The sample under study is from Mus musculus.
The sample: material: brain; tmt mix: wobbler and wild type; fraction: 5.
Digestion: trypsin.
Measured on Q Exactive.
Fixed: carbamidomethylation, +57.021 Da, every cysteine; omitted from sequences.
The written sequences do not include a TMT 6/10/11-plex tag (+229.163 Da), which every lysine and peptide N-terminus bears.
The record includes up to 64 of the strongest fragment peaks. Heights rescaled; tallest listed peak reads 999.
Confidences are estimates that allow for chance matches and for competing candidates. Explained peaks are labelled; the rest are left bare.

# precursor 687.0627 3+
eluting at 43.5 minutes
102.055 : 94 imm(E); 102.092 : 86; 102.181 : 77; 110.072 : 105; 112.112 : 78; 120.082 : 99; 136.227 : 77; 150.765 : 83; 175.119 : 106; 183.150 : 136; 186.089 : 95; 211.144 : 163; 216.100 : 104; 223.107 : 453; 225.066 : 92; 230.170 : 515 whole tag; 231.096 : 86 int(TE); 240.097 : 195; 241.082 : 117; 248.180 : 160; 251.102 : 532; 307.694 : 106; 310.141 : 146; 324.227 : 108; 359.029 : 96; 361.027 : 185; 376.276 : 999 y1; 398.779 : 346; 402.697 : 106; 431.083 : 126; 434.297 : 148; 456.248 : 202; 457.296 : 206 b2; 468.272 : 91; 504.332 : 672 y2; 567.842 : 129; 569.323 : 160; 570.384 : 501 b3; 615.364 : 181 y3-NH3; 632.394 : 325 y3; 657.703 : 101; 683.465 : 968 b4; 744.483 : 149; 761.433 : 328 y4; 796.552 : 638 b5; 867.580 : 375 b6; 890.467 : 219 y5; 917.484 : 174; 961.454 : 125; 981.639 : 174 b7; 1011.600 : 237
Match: NLLLLANSTEEQQK
Est. probability: 99%
Alternatives: none
Calculated mass: 2058.1727 Da | Mass error: -3.1 ppm | Explained intensity: 53% | Backbone bonds with an ion: 11 of 13 | From protein: Rho-associated protein kinase 2 (Rock2, P70336) | Residues: 1326-1339 | Taxon: Mus musculus | Neutral mass: 2058.166 Da